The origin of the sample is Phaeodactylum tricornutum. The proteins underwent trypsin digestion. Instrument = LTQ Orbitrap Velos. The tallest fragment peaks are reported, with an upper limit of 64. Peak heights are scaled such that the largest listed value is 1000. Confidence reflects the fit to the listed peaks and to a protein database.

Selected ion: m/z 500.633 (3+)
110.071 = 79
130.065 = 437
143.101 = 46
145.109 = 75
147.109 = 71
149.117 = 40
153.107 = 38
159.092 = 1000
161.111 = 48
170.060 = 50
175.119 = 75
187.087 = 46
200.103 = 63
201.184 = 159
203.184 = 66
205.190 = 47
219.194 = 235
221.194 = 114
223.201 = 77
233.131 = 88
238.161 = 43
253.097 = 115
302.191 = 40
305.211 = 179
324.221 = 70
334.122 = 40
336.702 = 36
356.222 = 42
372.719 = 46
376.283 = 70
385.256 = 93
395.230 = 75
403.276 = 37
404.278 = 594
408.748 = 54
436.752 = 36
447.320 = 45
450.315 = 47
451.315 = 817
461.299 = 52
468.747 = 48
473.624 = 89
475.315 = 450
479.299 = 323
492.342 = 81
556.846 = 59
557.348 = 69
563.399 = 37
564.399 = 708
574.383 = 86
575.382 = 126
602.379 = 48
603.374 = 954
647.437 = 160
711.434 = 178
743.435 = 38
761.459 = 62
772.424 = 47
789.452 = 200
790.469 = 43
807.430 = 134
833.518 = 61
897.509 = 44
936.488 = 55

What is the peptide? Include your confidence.
[iTRAQ8plex]-VAQWM[Oxidation]LK[iTRAQ8plex]
Assignment confidence: almost certain, 99%

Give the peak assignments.
y1 = 451.315; y2 = 564.399; y3 = 711.434; y3++ = 356.222; y4 = 897.509; b1 = 404.278; b2 = 475.315; b3 = 603.374; b4 = 789.452; b5 = 936.488; y3-CH4SO = 647.437; y3-CH4SO++ = 324.221; y4-CH4SO = 833.518; b4-NH3 = 772.424; a1 = 376.283; a2 = 447.320; a3 = 575.382; a4 = 761.459; precursor-CH4SO+++ = 479.299; internal-AQ = 200.103; internal-WM[Oxidation] = 334.122; imm. W = 159.092; intact tag = 305.211

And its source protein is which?
Adenosine kinase (PHATRDRAFT_51242, B7GCE4), residues 71 to 77.

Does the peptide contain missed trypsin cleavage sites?
None were missed.